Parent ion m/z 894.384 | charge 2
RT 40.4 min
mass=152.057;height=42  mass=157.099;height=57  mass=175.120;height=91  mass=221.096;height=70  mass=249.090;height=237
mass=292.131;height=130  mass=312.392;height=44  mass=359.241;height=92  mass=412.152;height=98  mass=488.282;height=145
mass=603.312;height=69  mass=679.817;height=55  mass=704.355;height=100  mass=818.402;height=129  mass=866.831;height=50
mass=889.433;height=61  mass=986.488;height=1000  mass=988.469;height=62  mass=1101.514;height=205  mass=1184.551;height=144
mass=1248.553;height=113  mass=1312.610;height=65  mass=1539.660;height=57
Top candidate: M[+15.9949]TYQM[+15.9949]DPANTDEALR, probability 0.99
Theoretical neutral mass: 1786.7502 Da
Matched intensity: 90%
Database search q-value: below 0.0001
From protein: Delta-aminolevulinic acid dehydratase (hemB, Q1LI68)
Organism: Cupriavidus metallidurans
Annotated peaks: 175.120: y1 | 359.241: y3 | 488.282: y4 | 603.312: y5 | 704.355: y6 | 818.402: y7 | 889.433: y8 | 986.488: y9 | 1101.514: y10 | 1248.553: y11 | 1539.660: y13 | 249.090: b2 | 412.152: b3 | 1184.551: y11-CH4SO | 1312.610: y12-CH4SO | 221.096: a2 | 292.131: internal YQ

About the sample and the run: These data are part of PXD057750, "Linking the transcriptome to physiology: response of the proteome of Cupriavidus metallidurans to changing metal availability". The origin of the sample is Cupriavidus metallidurans CH34. Recorded for this sample: medium: Tris-buffered mineral salt medium with sodium gluconate. The proteins were cleaved with trypsin. Fragmentation by HCD; spectra measured on Orbitrap Exploris 480.